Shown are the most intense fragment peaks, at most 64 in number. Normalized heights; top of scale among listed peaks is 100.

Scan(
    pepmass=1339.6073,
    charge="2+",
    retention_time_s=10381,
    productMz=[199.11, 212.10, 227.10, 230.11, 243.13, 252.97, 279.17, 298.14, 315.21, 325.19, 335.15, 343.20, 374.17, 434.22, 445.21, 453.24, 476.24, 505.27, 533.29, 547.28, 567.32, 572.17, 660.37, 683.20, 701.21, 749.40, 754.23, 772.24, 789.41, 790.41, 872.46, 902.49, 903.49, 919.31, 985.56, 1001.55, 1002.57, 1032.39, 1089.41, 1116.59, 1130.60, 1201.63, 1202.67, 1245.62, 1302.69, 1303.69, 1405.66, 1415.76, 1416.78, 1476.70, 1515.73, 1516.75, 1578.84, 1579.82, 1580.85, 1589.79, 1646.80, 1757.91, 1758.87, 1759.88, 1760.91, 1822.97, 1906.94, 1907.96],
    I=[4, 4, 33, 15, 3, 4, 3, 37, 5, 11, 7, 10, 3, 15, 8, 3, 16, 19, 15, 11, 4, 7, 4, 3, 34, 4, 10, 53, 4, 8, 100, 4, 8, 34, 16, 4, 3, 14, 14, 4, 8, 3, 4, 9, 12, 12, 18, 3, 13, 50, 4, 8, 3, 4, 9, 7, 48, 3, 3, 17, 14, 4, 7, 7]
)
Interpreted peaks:
- PE-CO internal, 199.11
- PE internal, 227.10
- LE internal, 243.13
- PEA internal, 298.14
- y2, 335.15
- y3, 434.22
- PEAF internal, 445.21
- y4, 533.29
- b5, 572.17
- b6-H2O, 683.20
- b6, 701.21
- b7-H2O, 754.23
- b7, 772.24
- y7, 872.46
- b8, 919.31
- y8, 985.56
- b9, 1032.39
- b10, 1089.41
- y9, 1116.59
- y10, 1245.62
- y11, 1405.66
- y12, 1476.70
- y13, 1589.79
- y14, 1646.80
- y15, 1759.88
- y16, 1906.94
Best candidate: C(+39.99)ESDPEAFIGIAC(+57.02)EMIPLEVVC(+57.02)R [0.70] or none of these [0.30]

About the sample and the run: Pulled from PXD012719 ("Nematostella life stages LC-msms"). This one is from Nematostella vectensis. Proteins were subjected to digestion with trypsin. For these measurements the instrument was Q Exactive and fragmentation was done by HCD.